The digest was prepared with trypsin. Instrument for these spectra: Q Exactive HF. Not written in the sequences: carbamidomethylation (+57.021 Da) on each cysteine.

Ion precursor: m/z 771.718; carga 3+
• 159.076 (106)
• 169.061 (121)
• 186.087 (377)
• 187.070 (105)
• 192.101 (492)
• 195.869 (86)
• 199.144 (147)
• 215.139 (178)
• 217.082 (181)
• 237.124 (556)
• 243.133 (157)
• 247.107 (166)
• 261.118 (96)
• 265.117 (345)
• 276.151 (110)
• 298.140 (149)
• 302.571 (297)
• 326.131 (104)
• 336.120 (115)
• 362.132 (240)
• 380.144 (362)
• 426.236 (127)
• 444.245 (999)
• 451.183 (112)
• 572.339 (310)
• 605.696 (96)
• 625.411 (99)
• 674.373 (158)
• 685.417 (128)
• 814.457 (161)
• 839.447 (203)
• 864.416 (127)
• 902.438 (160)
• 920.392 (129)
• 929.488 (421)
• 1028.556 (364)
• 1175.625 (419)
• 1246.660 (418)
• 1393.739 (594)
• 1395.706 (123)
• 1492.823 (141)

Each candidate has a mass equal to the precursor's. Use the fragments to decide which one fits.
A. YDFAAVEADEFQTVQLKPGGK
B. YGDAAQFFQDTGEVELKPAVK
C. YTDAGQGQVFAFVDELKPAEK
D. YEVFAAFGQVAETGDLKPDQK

Answer: C
The b and y ion matches total 0 for A, 1 for B, 15 for C and 0 for D.

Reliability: almost certain
Explained peaks:
int(DA-CO)	159.076
int(GQ)	186.087
int(DA)	187.070
int(EL-CO)	215.139
int(TD)	217.082
a2	237.124
int(EL)	243.133
b2-H2O	247.107
b2	265.117
y2	276.151
int(PAE)	298.140
b3-H2O	362.132
b3	380.144
y4-H2O	426.236
y4	444.245
b4	451.183
y5	572.339
y6	685.417
y7	814.457
y15++	839.447
y8	929.488
y9	1028.556
y10	1175.625
y11	1246.660
y12	1393.739
y13	1492.823